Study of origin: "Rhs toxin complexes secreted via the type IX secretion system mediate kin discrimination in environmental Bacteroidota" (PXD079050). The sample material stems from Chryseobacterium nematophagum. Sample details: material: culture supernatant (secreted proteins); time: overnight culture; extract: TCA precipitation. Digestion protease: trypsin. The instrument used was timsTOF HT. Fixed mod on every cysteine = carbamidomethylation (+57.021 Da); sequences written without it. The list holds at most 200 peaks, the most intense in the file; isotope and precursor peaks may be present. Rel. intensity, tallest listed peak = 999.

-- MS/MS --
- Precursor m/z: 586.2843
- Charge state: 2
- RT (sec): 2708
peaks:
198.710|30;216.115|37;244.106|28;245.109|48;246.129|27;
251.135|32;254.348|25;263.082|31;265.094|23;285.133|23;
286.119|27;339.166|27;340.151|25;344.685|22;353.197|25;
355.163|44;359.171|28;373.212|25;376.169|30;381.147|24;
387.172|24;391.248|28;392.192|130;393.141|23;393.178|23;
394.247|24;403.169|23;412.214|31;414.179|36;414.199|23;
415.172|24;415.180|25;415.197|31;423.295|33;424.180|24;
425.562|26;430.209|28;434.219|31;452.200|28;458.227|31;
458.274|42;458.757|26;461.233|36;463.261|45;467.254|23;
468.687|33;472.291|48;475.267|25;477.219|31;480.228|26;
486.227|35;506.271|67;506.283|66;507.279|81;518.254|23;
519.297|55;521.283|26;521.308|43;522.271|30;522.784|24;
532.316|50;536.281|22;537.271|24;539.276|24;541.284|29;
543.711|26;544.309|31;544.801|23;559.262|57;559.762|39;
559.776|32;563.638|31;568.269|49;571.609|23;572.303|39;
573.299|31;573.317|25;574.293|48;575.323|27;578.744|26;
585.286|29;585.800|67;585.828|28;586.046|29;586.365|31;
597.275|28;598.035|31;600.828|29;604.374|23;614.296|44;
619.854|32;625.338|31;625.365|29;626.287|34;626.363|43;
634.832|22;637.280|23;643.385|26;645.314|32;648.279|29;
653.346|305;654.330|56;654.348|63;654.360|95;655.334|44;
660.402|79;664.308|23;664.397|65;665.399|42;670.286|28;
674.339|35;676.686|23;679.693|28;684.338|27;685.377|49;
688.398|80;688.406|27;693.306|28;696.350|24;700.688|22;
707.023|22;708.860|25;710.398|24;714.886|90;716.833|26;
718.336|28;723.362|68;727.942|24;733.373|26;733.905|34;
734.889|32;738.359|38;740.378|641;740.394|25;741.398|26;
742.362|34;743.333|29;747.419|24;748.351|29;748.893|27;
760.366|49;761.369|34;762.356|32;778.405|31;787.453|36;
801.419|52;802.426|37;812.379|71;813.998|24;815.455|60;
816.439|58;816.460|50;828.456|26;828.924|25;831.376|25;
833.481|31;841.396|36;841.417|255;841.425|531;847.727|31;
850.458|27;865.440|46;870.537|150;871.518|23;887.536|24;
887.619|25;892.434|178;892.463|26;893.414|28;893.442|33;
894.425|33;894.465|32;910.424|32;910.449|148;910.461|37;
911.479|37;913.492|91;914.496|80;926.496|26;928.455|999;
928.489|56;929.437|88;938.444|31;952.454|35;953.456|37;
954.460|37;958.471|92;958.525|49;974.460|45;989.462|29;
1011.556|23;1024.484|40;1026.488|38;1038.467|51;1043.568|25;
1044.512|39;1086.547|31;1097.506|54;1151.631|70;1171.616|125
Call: GWSTSFLMSR (prob. 0.99)
Molecular formula: C52H78N14O15S
Mass error: +4.2 ppm
Bond coverage: 6 of 9
Neutral mass: 1170.554 Da
Labelled peaks: 216.115 [a(2)]; 244.106 [b(2)]; 376.169 [y(3)-NH3]; 412.214 [y(7)-H2O²⁺]; 414.179 [b(4)-H2O]; 506.271 [y(4)]; 648.279 [b(6)-H2O]; 653.346 [y(5)]; 654.348 [y(5) 13C]; 740.378 [y(6)]; 841.425 [y(7)]; 910.424 [b(8)]; 910.449 [y(8)-H2O]; 928.455 [y(8)]; 1097.506 [y(9)-NH3]